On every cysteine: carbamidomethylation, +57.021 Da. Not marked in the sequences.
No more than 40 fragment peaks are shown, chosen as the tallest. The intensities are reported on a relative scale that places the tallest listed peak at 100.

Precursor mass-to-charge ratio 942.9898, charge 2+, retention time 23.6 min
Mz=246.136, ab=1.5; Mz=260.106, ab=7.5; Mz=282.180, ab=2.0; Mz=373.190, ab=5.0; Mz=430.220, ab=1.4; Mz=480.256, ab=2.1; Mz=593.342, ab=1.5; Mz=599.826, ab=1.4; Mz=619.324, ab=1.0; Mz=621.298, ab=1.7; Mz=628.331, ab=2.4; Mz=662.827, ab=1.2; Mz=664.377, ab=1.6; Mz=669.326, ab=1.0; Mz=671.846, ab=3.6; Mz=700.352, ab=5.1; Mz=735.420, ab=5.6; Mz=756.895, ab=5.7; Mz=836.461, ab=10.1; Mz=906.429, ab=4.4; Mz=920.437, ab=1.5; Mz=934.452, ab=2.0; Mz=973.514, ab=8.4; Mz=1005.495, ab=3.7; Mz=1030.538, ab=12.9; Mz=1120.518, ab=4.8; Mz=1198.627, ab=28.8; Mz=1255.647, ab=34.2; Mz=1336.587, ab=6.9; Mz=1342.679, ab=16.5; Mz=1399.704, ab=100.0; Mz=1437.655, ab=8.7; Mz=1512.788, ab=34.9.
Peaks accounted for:
260.106	b2
373.190	b3
480.256	y4
593.342	y5
599.826	y12(2+)
619.324	y13-18(2+)
628.331	y13(2+)
664.377	y6
671.846	y14(2+)
700.352	y15(2+)
735.420	y7
756.895	y16(2+)
836.461	y8
973.514	y9
1030.538	y10
1198.627	y12
1255.647	y13
1342.679	y14
1399.704	y15
1512.788	y16
Peptide: VCIIGSGPAGHTAAIYAAR (prob. 99%)
Monoisotopic mass: 1883.9676 Da
Intensity explained: 88%
From protein: Thioredoxin reductase (PPAR00522_LOCUS14287, A0A7S0V3V0)
Protein positions: 9-27
Precursor neutral mass: 1883.965 Da
Residues whose order the peaks leave open: V1-C2, P8-A9, Y16-R19

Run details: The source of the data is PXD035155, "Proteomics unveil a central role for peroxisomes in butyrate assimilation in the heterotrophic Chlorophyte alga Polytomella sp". The material is from Polytomella sp. SAG 198.80. Conditions of this sample: strain: SAG 198.80; material: cells; medium: HAP medium with acetate (1 gC/L); time: exponential growth phase. Protease used: trypsin. Mass spectrometer: Q Exactive HF.